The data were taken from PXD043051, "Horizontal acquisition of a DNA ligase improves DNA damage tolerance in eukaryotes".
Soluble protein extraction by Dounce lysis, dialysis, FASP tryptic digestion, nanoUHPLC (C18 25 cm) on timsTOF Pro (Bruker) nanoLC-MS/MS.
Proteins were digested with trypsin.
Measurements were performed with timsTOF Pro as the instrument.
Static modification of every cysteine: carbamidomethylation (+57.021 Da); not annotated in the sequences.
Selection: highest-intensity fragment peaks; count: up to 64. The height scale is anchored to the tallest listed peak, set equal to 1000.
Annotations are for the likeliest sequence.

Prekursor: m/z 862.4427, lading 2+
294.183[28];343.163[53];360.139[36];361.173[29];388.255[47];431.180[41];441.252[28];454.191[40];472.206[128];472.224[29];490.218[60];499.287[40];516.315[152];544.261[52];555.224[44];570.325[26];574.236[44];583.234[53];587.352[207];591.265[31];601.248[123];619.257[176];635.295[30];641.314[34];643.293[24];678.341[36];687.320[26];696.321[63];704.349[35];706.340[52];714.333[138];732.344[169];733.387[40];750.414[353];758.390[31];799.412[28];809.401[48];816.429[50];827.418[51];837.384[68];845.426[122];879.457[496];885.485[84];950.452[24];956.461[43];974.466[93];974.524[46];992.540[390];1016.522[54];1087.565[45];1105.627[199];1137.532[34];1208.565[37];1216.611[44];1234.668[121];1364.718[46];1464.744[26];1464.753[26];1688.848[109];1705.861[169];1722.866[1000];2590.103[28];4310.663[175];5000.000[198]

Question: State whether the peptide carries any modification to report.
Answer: Negative.

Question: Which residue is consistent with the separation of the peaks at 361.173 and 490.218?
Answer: The gap is 129.045, which matches glutamate (E), residue mass 129.043.

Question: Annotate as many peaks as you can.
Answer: 388.255 [y3]; 516.315 [y4]; 587.352 [y5]; 750.414 [y6]; 879.457 [y7]; 992.540 [y8]; 1105.627 [y9]; 1234.668 [y10]; 1464.753 [y12]; 361.173 [b4]; 490.218 [b5]; 619.257 [b6]; 732.344 [b7]; 845.426 [b8]; 974.466 [b9]; 1137.532 [b10]; 1208.565 [b11]; 499.287 [y4-NH3]; 570.325 [y5-NH3]; 733.387 [y6-NH3]; 974.524 [y8-H2O]; 343.163 [b4-H2O]; 472.206 [b5-H2O]; 601.248 [b6-H2O]; 714.333 [b7-H2O]; 827.418 [b8-H2O]; 956.461 [b9-H2O]; 591.265 [a6]; 704.349 [a7]; 360.139 [internal-TEE]; 431.180 [internal-ATEE]

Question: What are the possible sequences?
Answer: STATEELLEYAQQLK - 99%

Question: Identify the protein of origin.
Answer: Methionine synthase (EDS130_LOCUS1816, A0A813NY15, Adineta ricciae), residues 666 to 680; it is shared, with other genes numbering 2.

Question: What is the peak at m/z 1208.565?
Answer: The m/z 1208.565 peak is b11, meaning the first 11 residues (STATEELLEYA), charge 1+.

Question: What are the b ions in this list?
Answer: b4, b5, b6, b7, b8, b9, b10 and b11.